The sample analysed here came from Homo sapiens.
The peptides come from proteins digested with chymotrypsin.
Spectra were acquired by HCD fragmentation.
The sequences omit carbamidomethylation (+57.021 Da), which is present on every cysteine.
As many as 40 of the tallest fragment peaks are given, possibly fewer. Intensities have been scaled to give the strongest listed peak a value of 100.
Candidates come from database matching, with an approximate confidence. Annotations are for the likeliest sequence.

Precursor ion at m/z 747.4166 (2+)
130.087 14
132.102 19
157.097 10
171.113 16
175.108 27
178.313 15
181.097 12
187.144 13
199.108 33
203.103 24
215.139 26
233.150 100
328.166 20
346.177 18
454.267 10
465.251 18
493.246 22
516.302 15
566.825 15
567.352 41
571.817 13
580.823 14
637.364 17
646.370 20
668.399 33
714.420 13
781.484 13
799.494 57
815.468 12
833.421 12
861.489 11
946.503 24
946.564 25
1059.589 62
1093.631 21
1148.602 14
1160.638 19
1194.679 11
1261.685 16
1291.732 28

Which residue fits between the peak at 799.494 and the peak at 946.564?
The spacing of 147.070 matches phenylalanine (F), whose residue mass is 147.068.

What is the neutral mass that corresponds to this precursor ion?
The neutral mass is 1492.819 Da, from (m/z − 1.00728) × 2.

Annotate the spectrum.
132.102,y1
233.150,y2
799.494,y7
946.564,y8
1093.631,y9
1194.679,y10
1291.732,y11
646.370,y11++
203.103,b2
1148.602,b10
1261.685,b11
215.139,y2-H2O
781.484,y7-H2O
637.364,y11-H2O++
175.108,a2
171.113,internal-TP-CO
181.097,internal-TP-H2O
199.108,internal-TP
328.166,internal-PTF-H2O
346.177,internal-PTF
454.267,internal-PKDI
493.246,internal-PTFF
567.352,internal-PKDIL
668.399,internal-PKDILT

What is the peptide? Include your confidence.
TTPTFFPKDILTL
Confidence: near certain, 99%

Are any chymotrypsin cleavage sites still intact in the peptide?
After F5 and L11; 2 in total.